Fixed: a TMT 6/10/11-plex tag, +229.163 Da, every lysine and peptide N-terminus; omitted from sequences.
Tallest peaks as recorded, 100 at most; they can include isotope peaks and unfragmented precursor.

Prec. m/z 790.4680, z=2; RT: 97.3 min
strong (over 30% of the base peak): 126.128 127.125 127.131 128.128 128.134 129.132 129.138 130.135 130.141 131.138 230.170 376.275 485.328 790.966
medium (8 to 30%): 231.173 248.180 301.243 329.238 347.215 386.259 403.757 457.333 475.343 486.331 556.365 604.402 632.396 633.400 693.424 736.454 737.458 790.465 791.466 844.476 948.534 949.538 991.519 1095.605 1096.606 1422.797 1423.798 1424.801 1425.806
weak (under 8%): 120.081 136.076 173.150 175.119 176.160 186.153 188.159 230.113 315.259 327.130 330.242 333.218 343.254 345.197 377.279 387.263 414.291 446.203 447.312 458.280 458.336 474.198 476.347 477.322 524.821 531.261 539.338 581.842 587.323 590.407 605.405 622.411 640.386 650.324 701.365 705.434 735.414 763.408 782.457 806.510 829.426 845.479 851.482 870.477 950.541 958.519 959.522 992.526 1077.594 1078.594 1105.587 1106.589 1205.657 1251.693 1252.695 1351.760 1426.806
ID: VGVFPDNFVK (prob. 0.99)
Modified residues: only the fixed ones
Theoretical neutral mass: 1578.9176 Da
Mass error: +2.5 ppm
Matched intensity: 75%
Cleavages seen: 9 of 9
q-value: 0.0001
From protein: CIN85 and CD2AP related, isoform J (cindr, A0A0B4KI34)
Organism: Drosophila melanogaster
Measured neutral mass: 1578.921 Da
Order not fixed by the main ion series: none
Marked peaks:
376.275 y1
475.343 y2
622.411 y3
736.454 y4
851.482 y5
948.534 y6
1095.605 y7
1251.693 y9
329.238 b1
386.259 b2
485.328 b3
632.396 b4
844.476 b6
958.519 b7
1105.587 b8
604.402 y3-H2O
1077.594 y7-H2O
301.243 a1
457.333 a3
790.465 precursor^2+
327.130 int. PDN
474.198 int. FPDN
120.081 Imm-F
230.170 intact tag
126.128 reporter
127.125 reporter
127.131 reporter
128.128 reporter
128.134 reporter
129.132 reporter
129.138 reporter
130.135 reporter
130.141 reporter
131.138 reporter
231.173 intact tag isotope
330.242 b1 isotope
377.279 y1 isotope
387.263 b2 isotope
458.336 a3 isotope
476.347 y2 isotope
486.331 b3 isotope
605.405 y3-H2O isotope
633.400 b4 isotope
737.458 y4 isotope
845.479 b6 isotope
949.538 y6 isotope
950.541 y6 2nd isotope
959.522 b7 isotope
1078.594 y7-H2O isotope
1096.606 y7 isotope
1106.589 b8 isotope
1252.695 y9 isotope

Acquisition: The sample was taken from Drosophila melanogaster. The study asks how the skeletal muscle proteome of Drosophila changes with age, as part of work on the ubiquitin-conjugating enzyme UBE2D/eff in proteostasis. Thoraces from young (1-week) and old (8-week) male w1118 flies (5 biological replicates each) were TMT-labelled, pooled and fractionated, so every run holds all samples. Experimental condition: run type: fraction series; strain: w1118; material: thorax (skeletal muscle), male; mixed conditions: age 1 week and 8 weeks; fraction: 6. Cleaved with trypsin. MS instrument: Orbitrap Fusion | fragmentation: HCD.